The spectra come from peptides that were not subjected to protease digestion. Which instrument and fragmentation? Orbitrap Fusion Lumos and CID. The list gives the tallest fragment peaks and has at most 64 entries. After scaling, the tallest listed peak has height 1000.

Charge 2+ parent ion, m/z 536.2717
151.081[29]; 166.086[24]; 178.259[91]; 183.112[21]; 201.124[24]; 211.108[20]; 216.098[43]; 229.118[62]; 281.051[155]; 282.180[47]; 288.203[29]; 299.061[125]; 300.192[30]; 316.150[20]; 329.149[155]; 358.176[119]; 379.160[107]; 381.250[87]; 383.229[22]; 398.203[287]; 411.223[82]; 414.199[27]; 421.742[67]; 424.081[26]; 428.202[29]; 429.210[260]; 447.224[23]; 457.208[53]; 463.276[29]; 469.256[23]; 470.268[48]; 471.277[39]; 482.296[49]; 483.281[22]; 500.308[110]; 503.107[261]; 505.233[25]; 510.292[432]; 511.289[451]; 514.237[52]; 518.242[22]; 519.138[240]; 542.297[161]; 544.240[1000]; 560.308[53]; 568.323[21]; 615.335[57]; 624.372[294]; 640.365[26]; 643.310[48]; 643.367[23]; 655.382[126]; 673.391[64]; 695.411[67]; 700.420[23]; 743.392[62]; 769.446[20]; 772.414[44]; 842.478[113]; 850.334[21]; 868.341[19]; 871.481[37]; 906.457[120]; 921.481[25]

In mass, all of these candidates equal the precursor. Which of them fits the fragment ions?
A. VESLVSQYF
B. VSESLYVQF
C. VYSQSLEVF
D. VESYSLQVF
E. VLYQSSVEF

Answer: A
Matched b and y fragment ions: 10 for A, 3 for B, 2 for C, 4 for D and 2 for E.

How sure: almost certain, 99%
Peak annotations: 166.09 y(1), 329.15 y(2), 457.21 y(3), 544.24 y(4), 643.31 y(5), 229.12 b(2), 316.15 b(3), 615.34 b(6), 743.39 b(7), 906.46 b(8), 211.11 b(2)-H2O, 411.22 b(4)-H2O, 510.29 b(5)-H2O, 201.12 a(2), 282.18 internal-SLV-H2O, 300.19 internal-SLV, 379.16 internal-SQY
Likely co-fragmented peptide: EVFALIHEL (2+, m/z 535.80): 398.20 y(3), 447.22 b(4), 511.29 y(4), 560.31 b(5), 624.37 y(5), 673.39 b(6), 695.41 y(6), 842.48 y(7)